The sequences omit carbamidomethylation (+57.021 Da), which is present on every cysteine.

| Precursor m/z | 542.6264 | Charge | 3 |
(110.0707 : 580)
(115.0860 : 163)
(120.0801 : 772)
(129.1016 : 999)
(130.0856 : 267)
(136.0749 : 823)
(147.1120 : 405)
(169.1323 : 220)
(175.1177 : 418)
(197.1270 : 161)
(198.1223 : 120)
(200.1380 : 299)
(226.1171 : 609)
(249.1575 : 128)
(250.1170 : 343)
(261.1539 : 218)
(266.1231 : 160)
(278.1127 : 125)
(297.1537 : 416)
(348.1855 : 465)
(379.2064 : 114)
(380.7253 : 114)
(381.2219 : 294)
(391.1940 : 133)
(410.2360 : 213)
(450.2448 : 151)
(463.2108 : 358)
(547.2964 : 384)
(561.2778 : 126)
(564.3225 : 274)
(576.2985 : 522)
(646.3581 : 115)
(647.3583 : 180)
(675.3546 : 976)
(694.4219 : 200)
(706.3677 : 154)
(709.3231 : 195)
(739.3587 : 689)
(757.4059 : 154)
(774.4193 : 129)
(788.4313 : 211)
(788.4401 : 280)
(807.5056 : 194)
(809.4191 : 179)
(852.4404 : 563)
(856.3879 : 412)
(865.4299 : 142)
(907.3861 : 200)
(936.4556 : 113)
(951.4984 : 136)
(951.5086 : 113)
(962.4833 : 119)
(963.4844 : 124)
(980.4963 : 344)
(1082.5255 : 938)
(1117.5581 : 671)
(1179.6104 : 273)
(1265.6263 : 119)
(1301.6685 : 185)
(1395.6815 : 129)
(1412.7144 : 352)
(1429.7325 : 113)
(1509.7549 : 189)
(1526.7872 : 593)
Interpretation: VPQAIHQLYLDSNK (prob. 0.99)
Formula: C73H116N20O22; Monoisotopic mass: 1624.8573 Da; Error: +0.0 ppm; Intensity explained: 63%; Backbone bonds with an ion: 12 of 13; Protein: Prolargin (Prelp, Q9JK53); Position in protein: 236-249; Measured neutral mass: 1624.857 Da
Fragment assignments:
(110.0707 : 580) <imm(H)>
(115.0860 : 163) <unknown>
(120.0801 : 772) <unknown>
(129.1016 : 999) <y1-H2O+>
(130.0856 : 267) <y1-NH3+>
(136.0749 : 823) <imm(Y)>
(147.1120 : 405) <y1+>
(169.1323 : 220) <a2+>
(175.1177 : 418) <unknown>
(197.1270 : 161) <b2+>
(198.1223 : 120) <int(PQ-CO)>
(200.1380 : 299) <unknown>
(226.1171 : 609) <int(PQ)>
(249.1575 : 128) <unknown>
(250.1170 : 343) <unknown>
(261.1539 : 218) <y2+>
(266.1231 : 160) <int(HQ)>
(278.1127 : 125) <unknown>
(297.1537 : 416) <int(PQA)>
(348.1855 : 465) <y3+>
(379.2064 : 114) <int(IHQ)>
(380.7253 : 114) <unknown>
(381.2219 : 294) <unknown>
(391.1940 : 133) <unknown>
(410.2360 : 213) <int(PQAI)>
(450.2448 : 151) <int(QAIH)>
(463.2108 : 358) <y4+>
(547.2964 : 384) <int(PQAIH)>
(561.2778 : 126) <unknown>
(564.3225 : 274) <unknown>
(576.2985 : 522) <y5+>
(646.3581 : 115) <b6+>
(647.3583 : 180) <unknown>
(675.3546 : 976) <int(PQAIHQ)>
(694.4219 : 200) <unknown>
(706.3677 : 154) <y12-H2O++>
(709.3231 : 195) <unknown>
(739.3587 : 689) <y6+>
(757.4059 : 154) <unknown>
(774.4193 : 129) <b7+>
(788.4313 : 211) <unknown>
(788.4401 : 280) <unknown>
(807.5056 : 194) <unknown>
(809.4191 : 179) <unknown>
(852.4404 : 563) <y7+>
(856.3879 : 412) <unknown>
(865.4299 : 142) <unknown>
(907.3861 : 200) <unknown>
(936.4556 : 113) <unknown>
(951.4984 : 136) <unknown>
(951.5086 : 113) <unknown>
(962.4833 : 119) <y8-H2O+>
(963.4844 : 124) <y8-H2O+ isotope>
(980.4963 : 344) <y8+>
(1082.5255 : 938) <unknown>
(1117.5581 : 671) <y9+>
(1179.6104 : 273) <unknown>
(1265.6263 : 119) <unknown>
(1301.6685 : 185) <y11+>
(1395.6815 : 129) <unknown>
(1412.7144 : 352) <y12-NH3+>
(1429.7325 : 113) <y12+>
(1509.7549 : 189) <y13-NH3+>
(1526.7872 : 593) <y13+>

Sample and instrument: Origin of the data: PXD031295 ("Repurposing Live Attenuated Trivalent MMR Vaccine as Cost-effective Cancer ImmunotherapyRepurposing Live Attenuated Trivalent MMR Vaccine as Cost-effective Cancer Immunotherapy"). The material is from Mus musculus. The sample: strain: Hepa 1-6 syngeneic tumor; material: tumor tissue, formalin-fixed paraffin-embedded. The proteins had been digested by trypsin. MS/MS acquired on Orbitrap Exploris 480.